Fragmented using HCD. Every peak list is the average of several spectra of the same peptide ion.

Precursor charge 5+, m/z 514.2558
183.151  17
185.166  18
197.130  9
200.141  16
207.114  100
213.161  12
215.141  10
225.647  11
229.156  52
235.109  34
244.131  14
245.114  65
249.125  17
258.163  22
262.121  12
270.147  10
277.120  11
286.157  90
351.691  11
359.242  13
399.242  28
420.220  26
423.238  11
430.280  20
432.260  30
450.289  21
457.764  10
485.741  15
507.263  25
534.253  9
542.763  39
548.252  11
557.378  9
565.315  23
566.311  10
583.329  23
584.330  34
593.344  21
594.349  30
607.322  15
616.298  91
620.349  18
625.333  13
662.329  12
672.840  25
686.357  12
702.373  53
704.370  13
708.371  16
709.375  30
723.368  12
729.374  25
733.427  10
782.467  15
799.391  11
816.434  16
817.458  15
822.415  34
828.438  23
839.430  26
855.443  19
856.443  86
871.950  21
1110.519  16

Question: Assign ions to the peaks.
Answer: 450.289 -> y3; 225.647 -> y3^2; 565.315 -> y4; 702.373 -> y5; 351.691 -> y5^2; 839.430 -> y6; 420.220 -> y6^2; 485.741 -> y7^2; 542.763 -> y8^2; 616.298 -> y9^2; 672.840 -> y10^2; 822.415 -> y13^2; 871.950 -> y14^2; 686.357 -> y17^3; 235.109 -> b2; 1110.519 -> b10; 534.253 -> y8-17^2; 207.114 -> a2; 566.311 -> y4 isotope

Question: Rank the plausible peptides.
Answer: FSFEDAKVGELLFNMHHDFKR (very strong)

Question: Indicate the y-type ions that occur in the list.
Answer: y3, y4, y5, y6, y7, y8, y9, y10, y13, y14 and y17.